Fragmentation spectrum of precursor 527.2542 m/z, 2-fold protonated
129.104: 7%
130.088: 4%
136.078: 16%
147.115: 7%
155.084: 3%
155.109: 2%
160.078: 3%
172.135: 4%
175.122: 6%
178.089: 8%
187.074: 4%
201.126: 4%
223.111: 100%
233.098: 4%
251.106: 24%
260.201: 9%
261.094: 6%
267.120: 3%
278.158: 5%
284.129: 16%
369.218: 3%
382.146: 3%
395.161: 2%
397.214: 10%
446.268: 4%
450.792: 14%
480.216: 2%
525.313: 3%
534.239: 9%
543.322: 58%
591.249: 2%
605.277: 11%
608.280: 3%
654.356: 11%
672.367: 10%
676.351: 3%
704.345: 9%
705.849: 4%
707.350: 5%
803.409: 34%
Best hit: SYMEPGELK
Chance of being right: 99%
Competing matches: n/a
Modified residues: none
Formula: C46H72N10O16S
Monoisotopic mass: 1052.4848 Da
Intensity explained: 76%
From protein: C2 domain-containing protein 2 (C2CD2, Q9Y426)
Protein positions: 383-391
Protein's organism: Homo sapiens
Observed mass: 1052.494 Da
Order taken from the database: S1-Y2, G6-E7
Peak assignments: 129.10 [y1-18]; 130.09 [y1-17]; 136.08 [imm(Y)]; 147.12 [y1]; 155.08 [int PG]; 187.07 [int GE]; 223.11 [a2]; 233.10 [b2-18]; 251.11 [b2]; 260.20 [y2]; 261.09 [int ME]; 284.13 [int EPG]; 382.15 [b3]; 397.21 [int PGEL]; 446.27 [y4]; 525.31 [y5-18]; 543.32 [y5]; 654.36 [y6-18]; 672.37 [y6]; 803.41 [y7]

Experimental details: Sample source (organism): Homo sapiens. The method of fragmentation was HCD.